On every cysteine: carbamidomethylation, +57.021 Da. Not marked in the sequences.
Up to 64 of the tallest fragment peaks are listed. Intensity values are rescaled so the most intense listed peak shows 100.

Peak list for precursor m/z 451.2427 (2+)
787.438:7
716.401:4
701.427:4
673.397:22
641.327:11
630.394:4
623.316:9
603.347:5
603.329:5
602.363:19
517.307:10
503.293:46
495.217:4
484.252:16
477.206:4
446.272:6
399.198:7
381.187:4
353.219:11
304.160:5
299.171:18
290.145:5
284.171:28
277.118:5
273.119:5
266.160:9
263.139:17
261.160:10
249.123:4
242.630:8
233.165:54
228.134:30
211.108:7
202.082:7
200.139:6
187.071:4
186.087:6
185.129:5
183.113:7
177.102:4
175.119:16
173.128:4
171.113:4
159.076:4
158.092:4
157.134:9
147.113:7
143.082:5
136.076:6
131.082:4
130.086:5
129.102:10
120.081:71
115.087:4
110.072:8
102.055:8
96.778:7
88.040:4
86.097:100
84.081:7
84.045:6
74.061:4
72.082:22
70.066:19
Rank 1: FIELN[Deamidated]HK 0.90
PTMs: deamidation on N5 | Formula: C42H64N10O12 | Calculated monoisotopic mass: 900.4705 Da | Intensity explained: 52% | Backbone bonds with an ion: 4 of 6 | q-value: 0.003 | Neutral mass: 900.471 Da | Stretches of unproven order: F1-I2, E3-L4
Assigned peaks:
Imm-E-H2O: 84.05
Imm-K-NH3: 84.08
Imm-L/I: 86.10
Imm-E: 102.06
Imm-H: 110.07
Imm-F: 120.08
y1-H2O: 129.10
y1-NH3: 130.09
y1: 147.11
a2: 233.17
b2: 261.16
y2-H2O: 266.16
y2: 284.17
y3-H2O: 381.19
y3: 399.20
int. ELN[Deamidated]H: 495.22
b4: 503.29
y5-H2O: 623.32
y5: 641.33

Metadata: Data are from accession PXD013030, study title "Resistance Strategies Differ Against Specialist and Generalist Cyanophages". The sample: organism: Synechococcus; treatment: cyanophage infection. Proteins were subjected to digestion with trypsin. Fragmentation by HCD; spectra measured on Q Exactive.